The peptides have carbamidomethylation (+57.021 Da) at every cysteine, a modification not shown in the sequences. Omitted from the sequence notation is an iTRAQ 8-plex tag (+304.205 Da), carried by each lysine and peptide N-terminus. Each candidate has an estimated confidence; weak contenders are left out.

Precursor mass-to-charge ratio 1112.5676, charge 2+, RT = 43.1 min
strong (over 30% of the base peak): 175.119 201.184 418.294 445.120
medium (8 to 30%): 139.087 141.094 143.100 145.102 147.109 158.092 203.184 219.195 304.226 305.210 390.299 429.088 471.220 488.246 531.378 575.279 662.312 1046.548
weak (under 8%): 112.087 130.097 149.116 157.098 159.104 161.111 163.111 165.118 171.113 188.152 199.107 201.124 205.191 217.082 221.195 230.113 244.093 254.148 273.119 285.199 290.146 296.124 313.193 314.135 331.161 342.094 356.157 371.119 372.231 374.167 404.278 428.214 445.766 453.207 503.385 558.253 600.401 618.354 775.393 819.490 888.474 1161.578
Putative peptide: LLSSNEDDASILSSPTDR
Posterior probability: 0.99
PTMs: only the fixed ones
Elemental formula: C85[13C]7H154N25[15N]O37
Calculated monoisotopic mass: 2223.1173 Da
Mass error: +1.5 ppm
From protein: Mediator of RNA polymerase II transcription subunit 24 (Med24, Q4V8B3)
Protein positions: 858-875
Neutral mass: 2223.121 Da
Order not fixed by the main ion series: S3-N5, E6-D7, A9-S10, P15-T16
Peak labels: y(1) (175.119), y(2) (290.146), y(4) (488.246), y(5) (575.279), y(6) (662.312), y(7) (775.393), y(8) (888.474), y(10) (1046.548), y(11) (1161.578), b(1) (418.294), b(2) (531.378), b(5) (819.490), y(1)-NH3 (158.092), y(2)-NH3 (273.119), y(3)-NH3 (374.167), y(4)-NH3 (471.220), y(5)-NH3 (558.253), b(3)-H2O (600.401), a(1) (390.299), a(2) (503.385), int. PT-CO (171.113), int. PT (199.107), int. LS (201.124), int. TD (217.082), int. NE (244.093), int. PTD-H2O (296.124), int. PTD (314.135), imm(R-NH3) (112.087), cleaved tag (305.210)

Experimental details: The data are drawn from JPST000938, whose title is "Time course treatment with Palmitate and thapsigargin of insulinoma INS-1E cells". Taxonomy: Rattus rattus. Sample details: material: INS-1E insulinoma cells; strain: INS-1E. Cleaved with trypsin. The mass spectrometer used was LTQ Orbitrap Velos, with HCD as the fragmentation method.